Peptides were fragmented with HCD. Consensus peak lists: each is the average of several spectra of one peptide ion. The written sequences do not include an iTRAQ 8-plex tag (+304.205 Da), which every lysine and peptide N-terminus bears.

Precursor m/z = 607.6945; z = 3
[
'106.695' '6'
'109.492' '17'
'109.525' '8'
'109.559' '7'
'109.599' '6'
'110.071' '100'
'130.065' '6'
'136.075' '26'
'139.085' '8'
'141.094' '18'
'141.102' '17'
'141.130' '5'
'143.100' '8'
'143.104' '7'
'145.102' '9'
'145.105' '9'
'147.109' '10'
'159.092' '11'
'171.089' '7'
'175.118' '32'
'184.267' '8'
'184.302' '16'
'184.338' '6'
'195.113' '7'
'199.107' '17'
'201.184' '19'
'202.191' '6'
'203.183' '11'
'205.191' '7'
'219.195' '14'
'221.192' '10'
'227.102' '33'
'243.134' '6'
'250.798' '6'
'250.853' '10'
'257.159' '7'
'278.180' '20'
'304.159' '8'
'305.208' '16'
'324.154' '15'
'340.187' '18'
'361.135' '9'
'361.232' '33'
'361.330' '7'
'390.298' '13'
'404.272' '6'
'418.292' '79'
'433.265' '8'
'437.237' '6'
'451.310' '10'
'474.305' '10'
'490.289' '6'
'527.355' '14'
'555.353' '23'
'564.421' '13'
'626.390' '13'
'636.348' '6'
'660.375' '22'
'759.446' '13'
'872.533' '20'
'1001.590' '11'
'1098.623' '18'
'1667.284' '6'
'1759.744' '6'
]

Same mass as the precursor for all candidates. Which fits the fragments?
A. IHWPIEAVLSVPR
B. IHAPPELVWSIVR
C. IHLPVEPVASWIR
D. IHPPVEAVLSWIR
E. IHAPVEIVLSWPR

Choice B, IHAPPELVWSIVR.

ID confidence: almost certain, 99%
Assigned peaks:
* 110.071 = imm. H
* 159.092 = imm. W
* 175.118 = y1+
* 195.113 = int PP
* 199.107 = int PE-CO
* 227.102 = int PE
* 243.134 = int EL
* 257.159 = y2-NH3+
* 278.180 = b2++
* 305.208 = tag ion
* 324.154 = int PPE
* 340.187 = int PEL
* 390.298 = a1+
* 418.292 = b1+
* 437.237 = int PPEL
* 474.305 = y4+
* 527.355 = a2+
* 555.353 = b2+
* 626.390 = b3+
* 660.375 = y5+
* 759.446 = y6+
* 872.533 = y7+
* 1001.590 = y8+
* 1098.623 = y9+